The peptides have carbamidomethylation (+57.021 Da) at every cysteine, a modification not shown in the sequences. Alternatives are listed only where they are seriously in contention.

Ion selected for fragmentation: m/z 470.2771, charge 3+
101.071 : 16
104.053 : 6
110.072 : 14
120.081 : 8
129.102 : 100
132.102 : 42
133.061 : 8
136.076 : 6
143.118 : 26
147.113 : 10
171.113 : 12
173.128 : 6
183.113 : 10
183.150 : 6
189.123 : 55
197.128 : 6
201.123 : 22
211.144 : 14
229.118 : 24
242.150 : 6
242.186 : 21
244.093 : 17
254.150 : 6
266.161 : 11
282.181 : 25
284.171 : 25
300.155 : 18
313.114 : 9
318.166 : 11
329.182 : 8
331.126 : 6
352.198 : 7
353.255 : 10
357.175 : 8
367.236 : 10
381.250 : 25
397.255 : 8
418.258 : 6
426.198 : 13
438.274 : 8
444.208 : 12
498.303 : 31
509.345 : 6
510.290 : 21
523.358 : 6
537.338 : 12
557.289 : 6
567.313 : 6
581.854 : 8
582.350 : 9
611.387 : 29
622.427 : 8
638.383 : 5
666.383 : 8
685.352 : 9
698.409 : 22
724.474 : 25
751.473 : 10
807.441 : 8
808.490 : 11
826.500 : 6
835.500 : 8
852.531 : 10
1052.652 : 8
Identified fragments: 147.113 (y1) | 284.171 (y2) | 397.255 (y3) | 498.303 (y4) | 611.387 (y5) | 724.474 (y6) | 852.531 (y7) | 1052.652 (y9) | 229.118 (b2) | 357.175 (b3) | 444.208 (b4) | 557.289 (b5) | 685.352 (b6) | 129.102 (y1-18) | 266.161 (y2-18) | 835.500 (y7-17) | 418.258 (y7-17^2+) | 581.854 (y10-18^2+) | 426.198 (b4-18) | 201.123 (a2) | 329.182 (a3) | 313.114 (int DQS-18) | 331.126 (int DQS) | 352.198 (int TLH) | 101.071 (immonium Q) | 110.072 (immonium H)
Best match: LDQSLQIITLHK
ID confidence: 0.99
Formula: C63H109N17O19
Intensity explained: 46%
Backbone bonds with an ion: 10 of 11
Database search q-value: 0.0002
Source protein: Papilin (PSYICH_LOCUS11658, A0A9P0D704)
Residues: 2489-2500
Observed mass: 1407.809 Da

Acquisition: Organism of origin: Psylliodes chrysocephalus. The study asks whether the microRNA pathway regulates obligatory summer dormancy (aestivation) in the cabbage stem flea beetle. Female adults fed dsRNA against Dicer-1 and Drosha, or control dsRNA against GFP, were sampled before aestivation (5 days) and during aestivation (15 days), with controls also at 30 days. Whole-body proteomes were compared by label-free quantification. Sample conditions: material: whole body, adult females (pool of 4). Protein cleavage by trypsin. Instrument and fragmentation method: Q Exactive, HCD.